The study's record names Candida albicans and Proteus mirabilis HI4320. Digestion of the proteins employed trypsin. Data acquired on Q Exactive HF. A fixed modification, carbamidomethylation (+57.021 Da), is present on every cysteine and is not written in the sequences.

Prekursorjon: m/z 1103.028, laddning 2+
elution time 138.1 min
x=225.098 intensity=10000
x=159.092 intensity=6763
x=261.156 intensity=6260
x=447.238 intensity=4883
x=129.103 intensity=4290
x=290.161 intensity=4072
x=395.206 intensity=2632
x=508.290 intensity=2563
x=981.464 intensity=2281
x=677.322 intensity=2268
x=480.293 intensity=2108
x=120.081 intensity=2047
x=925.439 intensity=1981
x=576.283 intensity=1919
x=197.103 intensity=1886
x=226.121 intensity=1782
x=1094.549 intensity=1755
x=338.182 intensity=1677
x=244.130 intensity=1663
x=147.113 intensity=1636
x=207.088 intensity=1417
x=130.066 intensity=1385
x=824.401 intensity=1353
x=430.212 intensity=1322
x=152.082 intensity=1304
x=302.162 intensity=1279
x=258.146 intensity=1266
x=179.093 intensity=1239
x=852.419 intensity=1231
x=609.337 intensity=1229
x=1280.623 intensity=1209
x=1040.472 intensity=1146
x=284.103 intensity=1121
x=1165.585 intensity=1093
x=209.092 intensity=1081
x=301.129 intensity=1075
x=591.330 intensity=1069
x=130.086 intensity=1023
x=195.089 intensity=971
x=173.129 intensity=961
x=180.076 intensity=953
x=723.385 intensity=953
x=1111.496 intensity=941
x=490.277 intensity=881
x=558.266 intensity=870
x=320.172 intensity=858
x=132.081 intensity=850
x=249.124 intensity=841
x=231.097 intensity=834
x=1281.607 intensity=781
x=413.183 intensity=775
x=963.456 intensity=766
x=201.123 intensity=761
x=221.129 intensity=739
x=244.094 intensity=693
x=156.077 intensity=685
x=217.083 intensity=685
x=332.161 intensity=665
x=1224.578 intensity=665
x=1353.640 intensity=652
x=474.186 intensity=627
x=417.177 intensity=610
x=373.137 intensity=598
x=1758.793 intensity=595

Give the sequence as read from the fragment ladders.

A precursor at m/z 1103.028 with charge 2+ means a neutral mass of 2204.041 Da.

y series from the C-terminal end, starting value H2O + H+ (19.018):
y1 147.113: +128.095 = K
y2 261.156: +114.043 = N
y3 447.238: +186.082 = W
y4 576.283: +129.045 = E
y5 677.322: +101.039 = T
y6 824.401: +147.079 = F
y7 925.439: +101.038 = T
y8 1040.472: +115.033 = D
y9 1111.496: +71.024 = A
y10 1224.578: +113.082 = L/I
y11 1353.640: +129.062 = E
The gap from the last y ion to the whole peptide (MH+) is 851.41, which corresponds to an unresolved gap

From a start of one proton (1.007), the b ions read from the N-terminal end:
b2 225.098: +224.091 = a gap (could be H + S, in either order)
b3 338.182: +113.084 = L/I
b4 395.206: +57.024 = G
b5 508.290: +113.084 = L/I
b6 609.337: +101.047 = T
b7 723.385: +114.048 = N
b8 852.419: +129.034 = E
b9 981.464: +129.045 = E
b10 1094.549: +113.085 = L/I
b11 1165.585: +71.036 = A
b12 1280.623: +115.038 = D

These steps get as far as <224.091>LGLTNEELADTFTEWNK, leaving the gaps open. L stands for leucine or isoleucine, which have the same mass.

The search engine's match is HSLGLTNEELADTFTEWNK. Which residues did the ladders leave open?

- HS: calculated 224.091, observed 224.091
Whole peptide: calculated 2204.039 Da, measured 2204.041.

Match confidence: 0.99
What each peak is:
- y_1 +K, 147.113
- y_2 +N, 261.156
- y_3 +W, 447.238
- y_4 +E, 576.283
- y_5 +T, 677.322
- y_6 +F, 824.401
- y_7 +T, 925.439
- y_8 +D, 1040.472
- y_9 +A, 1111.496
- y_10 +L, 1224.578
- y_11 +E, 1353.640
- b_2 +HS, 225.098
- b_3 +L, 338.182
- b_4 +G, 395.206
- b_5 +L, 508.290
- b_6 +T, 609.337
- b_7 +N, 723.385
- b_8 +E, 852.419
- b_9 +E, 981.464
- b_10 +L, 1094.549
- b_11 +A, 1165.585
- b_12 +D, 1280.623
- b_16, 1758.793
- y_1-H2O, 129.103
- y_1-NH3, 130.086
- y_2-NH3, 244.130
- y_3-NH3, 430.212
- y_4-H2O, 558.266
- b_2-H2O, 207.088
- b_3-H2O, 320.172
- b_5-H2O, 490.277
- b_6-H2O, 591.330
- b_9-H2O, 963.456
- a_2, 197.103
- a_5, 480.293
- SL-CO internal, 173.129
- SL internal, 201.123
- DT internal, 217.083
- TF-CO internal, 221.129
- TE internal, 231.097
- NE internal, 244.094
- TF internal, 249.124
- SLG internal, 258.146
- WN internal, 301.129
- NEE internal, 373.137
- TEW internal, 417.177
- TNEE internal, 474.186
- imm. F, 120.081
- imm. W, 159.092